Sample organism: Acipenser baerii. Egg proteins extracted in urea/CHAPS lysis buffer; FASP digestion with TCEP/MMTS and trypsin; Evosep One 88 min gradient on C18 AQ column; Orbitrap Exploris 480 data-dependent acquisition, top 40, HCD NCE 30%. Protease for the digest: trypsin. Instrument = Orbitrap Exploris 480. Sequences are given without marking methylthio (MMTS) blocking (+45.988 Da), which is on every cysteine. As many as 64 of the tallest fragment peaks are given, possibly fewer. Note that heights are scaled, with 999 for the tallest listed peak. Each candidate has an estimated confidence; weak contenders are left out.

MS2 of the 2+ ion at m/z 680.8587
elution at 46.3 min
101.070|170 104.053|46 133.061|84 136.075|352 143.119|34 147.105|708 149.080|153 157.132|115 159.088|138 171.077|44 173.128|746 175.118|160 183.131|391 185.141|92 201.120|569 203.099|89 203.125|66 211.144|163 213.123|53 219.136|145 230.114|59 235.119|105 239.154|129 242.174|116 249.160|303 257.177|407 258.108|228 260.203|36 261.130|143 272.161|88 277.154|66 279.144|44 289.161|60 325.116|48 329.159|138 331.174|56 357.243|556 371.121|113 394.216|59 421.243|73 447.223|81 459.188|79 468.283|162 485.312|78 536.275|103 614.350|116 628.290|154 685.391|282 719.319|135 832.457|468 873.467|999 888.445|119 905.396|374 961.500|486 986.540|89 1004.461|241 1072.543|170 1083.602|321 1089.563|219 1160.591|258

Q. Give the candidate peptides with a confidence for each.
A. {"SLAQEFAEQPIK": "99%"}

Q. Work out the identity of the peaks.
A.
Q immonium: 101.070
a2: 173.128
b2: 201.120
b3: 272.161
y3: 357.243
y4-NH3: 468.283
y4: 485.312
y9-H2O^2+: 536.275
y5: 614.350
y6: 685.391
y7: 832.457
y8: 961.500
b9: 1004.461
y9-NH3: 1072.543
y9: 1089.563
y10: 1160.591

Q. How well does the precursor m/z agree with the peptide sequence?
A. m/z (calc) = 680.8590; error = -0.4 ppm.

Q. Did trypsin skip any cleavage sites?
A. No missed cleavages.